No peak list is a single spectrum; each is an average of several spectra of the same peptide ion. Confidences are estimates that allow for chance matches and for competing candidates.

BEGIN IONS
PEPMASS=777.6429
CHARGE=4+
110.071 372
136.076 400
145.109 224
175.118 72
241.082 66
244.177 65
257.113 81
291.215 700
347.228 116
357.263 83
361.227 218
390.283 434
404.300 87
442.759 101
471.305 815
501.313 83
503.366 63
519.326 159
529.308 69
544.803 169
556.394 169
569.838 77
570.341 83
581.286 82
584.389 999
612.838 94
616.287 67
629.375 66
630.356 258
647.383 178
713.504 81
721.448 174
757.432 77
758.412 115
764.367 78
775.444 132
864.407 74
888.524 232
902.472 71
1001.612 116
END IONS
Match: (+144.10)-VINIHYFGYC(+57.02)DEANEHLLQQEVK(+144.10)
ID confidence: secure
Formula: C134[13C]6H211N35[15N]2O41S
Matched intensity: 86%
Backbone bonds with an ion: 15 of 22
Residues the ladder does not order: F7-G8, Y9-E15
Matched peaks: 110.071 [imm H], 136.076 [imm Y], 145.109 [tag ion], 244.177 [b1], 291.215 [y1], 357.263 [b2], 361.227 [b5²⁺], 390.283 [y2], 442.759 [b6²⁺], 471.305 [b3], 501.313 [y7²⁺], 519.326 [y3], 544.803 [b8²⁺], 556.394 [a4], 569.838 [y8²⁺], 570.341 [y8²⁺ 13C], 584.389 [b4], 629.375 [y4-H2O], 630.356 [y4-NH3], 647.383 [y4], 721.448 [b5], 757.432 [y5-H2O], 758.412 [y5-NH3], 775.444 [y5], 888.524 [y6], 1001.612 [y7]

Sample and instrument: The sample comes from Plasmodium falciparum. Fragmented by HCD.